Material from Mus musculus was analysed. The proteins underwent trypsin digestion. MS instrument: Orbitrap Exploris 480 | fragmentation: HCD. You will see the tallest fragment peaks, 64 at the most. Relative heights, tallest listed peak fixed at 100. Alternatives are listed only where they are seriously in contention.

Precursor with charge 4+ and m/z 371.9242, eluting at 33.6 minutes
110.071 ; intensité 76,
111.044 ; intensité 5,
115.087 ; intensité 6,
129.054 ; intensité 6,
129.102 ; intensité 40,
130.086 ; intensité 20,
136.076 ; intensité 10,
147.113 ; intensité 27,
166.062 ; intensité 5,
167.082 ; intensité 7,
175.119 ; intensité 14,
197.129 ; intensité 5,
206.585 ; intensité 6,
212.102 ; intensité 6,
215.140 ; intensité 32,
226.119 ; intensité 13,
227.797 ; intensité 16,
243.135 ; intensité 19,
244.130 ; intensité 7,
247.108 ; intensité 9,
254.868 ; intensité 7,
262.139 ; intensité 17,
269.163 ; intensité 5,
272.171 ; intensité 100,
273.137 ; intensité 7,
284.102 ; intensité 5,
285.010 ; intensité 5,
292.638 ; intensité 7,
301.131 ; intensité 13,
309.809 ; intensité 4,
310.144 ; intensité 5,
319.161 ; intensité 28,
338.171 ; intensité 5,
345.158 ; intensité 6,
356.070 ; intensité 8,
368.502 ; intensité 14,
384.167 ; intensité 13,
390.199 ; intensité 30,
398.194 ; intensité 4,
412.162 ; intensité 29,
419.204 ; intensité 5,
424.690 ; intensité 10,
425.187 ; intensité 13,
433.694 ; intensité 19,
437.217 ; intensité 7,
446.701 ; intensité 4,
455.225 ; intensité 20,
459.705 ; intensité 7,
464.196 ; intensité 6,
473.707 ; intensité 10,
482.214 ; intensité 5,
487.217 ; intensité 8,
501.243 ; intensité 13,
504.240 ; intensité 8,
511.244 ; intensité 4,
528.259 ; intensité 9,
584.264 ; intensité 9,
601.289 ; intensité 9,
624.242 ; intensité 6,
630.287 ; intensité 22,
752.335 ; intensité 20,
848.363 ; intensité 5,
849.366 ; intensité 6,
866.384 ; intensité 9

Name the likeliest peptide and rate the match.
EYHPDKNPNAGDK (prob. 99%)

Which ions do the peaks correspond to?
y1 at 147.113, y2 at 262.139, y3 at 319.161, y4 at 390.199, y5 at 504.240, y6 at 601.289, y10++ at 528.259, y11+++ at 398.194, y1-H2O at 129.102, y1-NH3 at 130.086, y2-H2O at 244.130, y5-NH3 at 487.217, y6-NH3 at 584.264, y6-NH3++ at 292.638, b3-H2O at 412.162, b3-H2O++ at 206.585, b5-H2O at 624.242, b6-H2O at 752.335, b7-H2O at 866.384, b7-H2O++ at 433.694, b8-H2O++ at 482.214, internal NP at 212.102, internal YH-CO at 273.137, internal YH at 301.131, internal PDKN at 455.225, immonium H at 110.071, immonium Y at 136.076

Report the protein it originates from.
DnaJ homolog subfamily A member 2 (Dnaja2, Q9QYJ0), residues 34 to 46.